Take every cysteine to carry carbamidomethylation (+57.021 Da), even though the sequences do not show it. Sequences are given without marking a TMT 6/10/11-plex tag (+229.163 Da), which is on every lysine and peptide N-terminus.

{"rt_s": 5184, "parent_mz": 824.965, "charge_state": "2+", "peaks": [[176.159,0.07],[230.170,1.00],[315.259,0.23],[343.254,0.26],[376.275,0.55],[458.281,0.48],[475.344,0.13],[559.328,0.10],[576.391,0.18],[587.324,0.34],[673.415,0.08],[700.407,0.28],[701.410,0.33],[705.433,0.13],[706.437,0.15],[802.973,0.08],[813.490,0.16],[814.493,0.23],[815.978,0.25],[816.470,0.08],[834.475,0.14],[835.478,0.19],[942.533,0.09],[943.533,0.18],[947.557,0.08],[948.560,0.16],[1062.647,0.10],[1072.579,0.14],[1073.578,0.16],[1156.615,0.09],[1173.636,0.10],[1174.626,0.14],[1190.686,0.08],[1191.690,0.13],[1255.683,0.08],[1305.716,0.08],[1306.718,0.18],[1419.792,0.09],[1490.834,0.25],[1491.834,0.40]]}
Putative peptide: ELEDLEAMIK
Confidence: 0.60
Not ruled out: nothing close
What each peak is:
ion	m/z
cleaved tag	230.170
y1	376.275
y6-H2O²⁺	458.281
Probable co-eluting peptide: IDELIEETVK, 2+, precursor 823.98. Ions: y2 475.344, y3 576.391, b3 587.324, b4 700.407, y4 705.433, b5 813.490, y5 834.475, b6 942.533, y6 947.557

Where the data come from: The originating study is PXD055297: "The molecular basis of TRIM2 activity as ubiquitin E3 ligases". Species listed for the study: Homo sapiens and Mus musculus. The protein sample was treated with trypsin for digestion. Fragmentation was done with HCD.